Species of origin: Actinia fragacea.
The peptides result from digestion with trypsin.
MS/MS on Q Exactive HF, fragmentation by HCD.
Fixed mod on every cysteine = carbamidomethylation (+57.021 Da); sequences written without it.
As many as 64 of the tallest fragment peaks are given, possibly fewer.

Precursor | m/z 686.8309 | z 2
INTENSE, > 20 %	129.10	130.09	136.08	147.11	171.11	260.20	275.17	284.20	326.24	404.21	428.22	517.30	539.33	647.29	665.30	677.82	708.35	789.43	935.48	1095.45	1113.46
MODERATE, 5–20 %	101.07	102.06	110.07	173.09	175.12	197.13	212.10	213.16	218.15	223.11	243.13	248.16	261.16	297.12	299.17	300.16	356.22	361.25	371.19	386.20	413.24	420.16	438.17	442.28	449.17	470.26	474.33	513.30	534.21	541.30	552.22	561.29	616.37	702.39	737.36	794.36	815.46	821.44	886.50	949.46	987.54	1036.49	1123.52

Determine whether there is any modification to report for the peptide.
None.

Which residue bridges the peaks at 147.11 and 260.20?
Subtraction gives 113.09, which matches the residue mass of leucine or isoleucine (L/I) (113.08).

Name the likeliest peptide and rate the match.
EGGGHNIFGEDIK (prob. 0.99)

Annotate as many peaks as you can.
147.11	y1
260.20	y2
561.29	y5
708.35	y6
821.44	y7
935.48	y8
438.17	b5
552.22	b6
665.30	b7
1113.46	b11
129.10	y1-H2O
130.09	y1-NH3
420.16	b5-H2O
534.21	b6-H2O
647.29	b7-H2O
794.36	b8-H2O
1095.45	b11-H2O
102.06	a1
677.82	prec-H2O²⁺
449.17	int. FGED
110.07	H immonium

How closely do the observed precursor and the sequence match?
m/z calculated: 686.8282. Resulting error: +3.9 ppm.

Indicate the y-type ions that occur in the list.
y1, y2, y5, y6, y7 and y8.

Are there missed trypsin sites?
No, none.

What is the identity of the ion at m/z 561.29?
You are looking at y5 at m/z 561.29, which corresponds to the last 5 residues (GEDIK), charge 1+.